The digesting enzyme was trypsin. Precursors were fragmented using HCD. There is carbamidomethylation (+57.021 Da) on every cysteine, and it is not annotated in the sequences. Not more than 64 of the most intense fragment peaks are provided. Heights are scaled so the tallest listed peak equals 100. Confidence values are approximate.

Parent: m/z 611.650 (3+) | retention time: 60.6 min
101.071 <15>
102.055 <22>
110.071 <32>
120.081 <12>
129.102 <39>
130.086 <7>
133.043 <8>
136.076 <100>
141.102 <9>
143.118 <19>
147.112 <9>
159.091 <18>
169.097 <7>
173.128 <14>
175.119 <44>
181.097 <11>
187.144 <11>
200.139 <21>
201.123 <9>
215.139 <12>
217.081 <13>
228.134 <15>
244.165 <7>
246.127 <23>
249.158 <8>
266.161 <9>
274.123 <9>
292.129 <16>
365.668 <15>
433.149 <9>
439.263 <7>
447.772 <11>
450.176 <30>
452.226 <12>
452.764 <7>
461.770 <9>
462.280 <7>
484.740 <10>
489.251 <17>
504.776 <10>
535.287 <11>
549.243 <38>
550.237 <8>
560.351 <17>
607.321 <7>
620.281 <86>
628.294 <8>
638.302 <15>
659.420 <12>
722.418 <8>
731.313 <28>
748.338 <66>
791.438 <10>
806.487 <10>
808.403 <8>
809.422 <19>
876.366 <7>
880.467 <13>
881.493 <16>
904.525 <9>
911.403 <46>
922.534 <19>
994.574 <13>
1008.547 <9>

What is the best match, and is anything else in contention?
- HKLTLESLYQAVCDR (0.98)

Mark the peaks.
136.076 → imm(Y)
620.281 → y5
748.338 → y6
911.403 → y7
175.119 → y1
549.243 → y4
110.071 → imm(H)
450.176 → y3
731.313 → y6-NH3
102.055 → imm(E)
922.534 → b8
292.129 → internal YQ
101.071 → imm(Q)
365.668 → y6-H2O²⁺
173.128 → internal SL-CO
217.081 → y3-NH3²⁺
215.139 → internal LT
187.144 → internal LT-CO
791.438 → b7-H2O
904.525 → b8-H2O
266.161 → b2
433.149 → y3-NH3
461.770 → b8²⁺
201.123 → internal SL
722.418 → b6
133.043 → imm(C(cam))
462.280 → b4-H2O
452.764 → b8-H2O²⁺

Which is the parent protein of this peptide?
Ubiquitin carboxyl-terminal hydrolase 4 (USP4, Q13107), residues 612 to 626.

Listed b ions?
b2, b6 and b8.

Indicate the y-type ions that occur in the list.
y1, y3, y4, y5, y6 and y7.

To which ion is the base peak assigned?
What appears at m/z 136.076 is imm(Y), namely the immonium ion of tyrosine.